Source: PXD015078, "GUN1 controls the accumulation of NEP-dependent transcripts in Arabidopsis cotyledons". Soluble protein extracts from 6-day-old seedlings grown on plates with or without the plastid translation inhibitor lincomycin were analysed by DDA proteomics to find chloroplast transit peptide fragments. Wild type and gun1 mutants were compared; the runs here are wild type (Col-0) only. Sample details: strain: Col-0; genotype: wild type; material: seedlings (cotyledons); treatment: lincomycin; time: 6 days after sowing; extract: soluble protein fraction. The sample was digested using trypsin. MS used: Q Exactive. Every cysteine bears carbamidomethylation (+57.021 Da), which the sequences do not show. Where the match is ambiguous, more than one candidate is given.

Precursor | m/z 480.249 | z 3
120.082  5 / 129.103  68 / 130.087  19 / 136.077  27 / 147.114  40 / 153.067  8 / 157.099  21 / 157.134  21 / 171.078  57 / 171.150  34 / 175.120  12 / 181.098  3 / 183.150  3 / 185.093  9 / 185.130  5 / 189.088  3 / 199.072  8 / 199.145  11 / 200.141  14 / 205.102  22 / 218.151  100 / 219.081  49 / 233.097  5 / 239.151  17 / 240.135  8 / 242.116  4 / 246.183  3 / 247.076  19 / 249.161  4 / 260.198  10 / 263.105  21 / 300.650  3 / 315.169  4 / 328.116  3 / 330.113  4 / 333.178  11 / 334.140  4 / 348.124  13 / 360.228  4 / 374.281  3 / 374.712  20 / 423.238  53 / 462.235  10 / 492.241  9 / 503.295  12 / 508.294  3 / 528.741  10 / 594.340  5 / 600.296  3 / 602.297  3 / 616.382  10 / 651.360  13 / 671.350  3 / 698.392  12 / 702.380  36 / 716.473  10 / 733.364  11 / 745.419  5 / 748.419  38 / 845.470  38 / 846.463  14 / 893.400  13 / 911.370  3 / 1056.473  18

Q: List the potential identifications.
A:
1. VVAIYCDEDKVK (confident, 99%)

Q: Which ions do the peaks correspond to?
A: y1 at 147.114, y2 at 246.183, y3 at 374.281, y7 at 893.400, y8 at 1056.473, y8(2+) at 528.741, b2 at 199.145, y1-18 at 129.103, y1-17 at 130.087, a2 at 171.150, Y immonium at 136.077

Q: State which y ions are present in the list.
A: y1, y2, y3, y7 and y8.

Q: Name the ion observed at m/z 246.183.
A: The peak at m/z 246.183 is y2: the last 2 residues (VK), charge 1+.